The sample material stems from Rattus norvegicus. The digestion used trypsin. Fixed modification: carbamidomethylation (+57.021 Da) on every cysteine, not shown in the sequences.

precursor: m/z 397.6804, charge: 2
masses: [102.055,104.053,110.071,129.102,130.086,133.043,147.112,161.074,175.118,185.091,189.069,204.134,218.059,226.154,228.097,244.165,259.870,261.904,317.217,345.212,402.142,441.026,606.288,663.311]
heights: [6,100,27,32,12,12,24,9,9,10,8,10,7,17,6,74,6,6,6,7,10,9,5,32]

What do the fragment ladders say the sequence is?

Precursor m/z 397.6804 at 2+ works out to 793.346 Da neutral mass.

Beginning at water plus a proton (19.018), read the y ions from the C-terminus:
y1 147.112: +128.094 = K
y2 244.165: +97.053 = P
y3 345.212: +101.047 = T
y5 606.288: +261.076 = perhaps C(+57.02) + T, or M(+15.99) + N (order unknown)
y6 663.311: +57.023 = G
Remaining mass between the last y ion and MH+: 131.04 = M

That gives MG[261.076 Da]TPK; these steps do not settle the rest.

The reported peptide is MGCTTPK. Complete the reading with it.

C[Carbamidomethyl]T accounts for the 261.076 gap (calc. 261.078).
Its calculated mass is 793.346 Da, and the precursor gives 793.346.

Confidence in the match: confident, 99%
Annotation: 104.053: imm M; 129.102: y1-H2O; 130.086: y1-NH3; 133.043: imm C(cam); 147.112: y1; 161.074: a2; 189.069: b2; 218.059: internal GC; 226.154: y2-H2O; 244.165: y2; 345.212: y3; 606.288: y5; 663.311: y6